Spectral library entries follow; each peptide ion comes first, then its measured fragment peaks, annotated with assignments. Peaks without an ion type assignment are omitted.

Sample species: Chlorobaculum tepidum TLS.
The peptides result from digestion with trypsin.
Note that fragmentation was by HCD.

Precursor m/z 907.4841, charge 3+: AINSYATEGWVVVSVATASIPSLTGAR
185.128, int 0.140 = b2
187.108, int 0.069 = int VS
299.171, int 0.082 = b3
368.193, int 0.077 = b4-H2O
387.199, int 0.073 = y4-NH3
604.345, int 0.088 = y6
620.305, int 0.060 = b6
701.394, int 1.000 = y7
814.478, int 0.084 = y8
901.509, int 0.581 = y9
972.546, int 0.293 = y10
1073.594, int 0.432 = y11
1093.488, int 0.076 = b10
1144.630, int 0.326 = y12
1192.561, int 0.064 = b11
1193.565, int 0.084 = b11 isotope
1330.728, int 0.122 = y14
1411.794, int 0.064 = y15-H2O
Assignment confidence: very high, 99%

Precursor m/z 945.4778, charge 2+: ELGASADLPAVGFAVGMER
215.139, int 0.109 = a2
216.098, int 0.035 = int GAS
225.123, int 0.103 = b2-H2O
242.149, int 0.041 = int LGA
243.133, int 0.049 = b2
268.165, int 0.045 = int PAV
274.103, int 0.082 = int SAD
282.144, int 0.062 = b3-H2O
300.155, int 0.075 = b3
325.186, int 0.098 = int PAVG
353.182, int 0.064 = b4-H2O
397.208, int 0.039 = int ADLP
440.214, int 0.068 = b5-H2O
492.224, int 0.061 = y4
543.291, int 0.043 = int PAVGFA
591.292, int 0.051 = y5
644.285, int 0.034 = b7
662.328, int 0.059 = y6
809.394, int 0.045 = y7
866.417, int 0.197 = y8
965.483, int 0.089 = y9
1036.524, int 0.092 = y10
1133.575, int 1.000 = y11
1246.662, int 0.203 = y12
1361.690, int 0.110 = y13
1362.690, int 0.151 = y13 isotope
1432.721, int 0.083 = y14
1519.756, int 0.086 = y15
1520.757, int 0.109 = y15 isotope
Assignment confidence: very high, 99%

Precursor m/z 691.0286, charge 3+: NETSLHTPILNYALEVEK
216.098, int 0.663 = a2
226.082, int 0.373 = b2-H2O
228.134, int 0.157 = int LN
239.114, int 0.300 = int HT
243.134, int 0.203 = int LE
244.093, int 0.558 = b2
250.118, int 0.222 = int NY-CO
258.144, int 0.240 = y2-H2O
276.155, int 0.298 = y2
278.113, int 0.135 = int NY
314.171, int 0.226 = int ALE
338.182, int 0.137 = int SLH
349.150, int 0.303 = int NYA
375.224, int 0.597 = y3
439.231, int 0.351 = int TSLH
462.234, int 0.157 = int LNYA
504.266, int 0.422 = y4
617.350, int 0.690 = y5
682.317, int 0.187 = b6
688.388, int 1.000 = y6
766.339, int 0.193 = b7-NH3
783.362, int 0.591 = b7
851.450, int 0.679 = y7
914.496, int 0.205 = y16 2+
948.467, int 0.161 = y8-NH3
965.494, int 0.973 = y8
976.471, int 0.235 = b9-NH3
993.500, int 0.467 = b9
1061.547, int 0.159 = y9-NH3
1078.580, int 0.355 = y9
1106.584, int 0.224 = b10
1220.633, int 0.206 = b11
1288.716, int 0.559 = y11
Assignment confidence: very high, 99%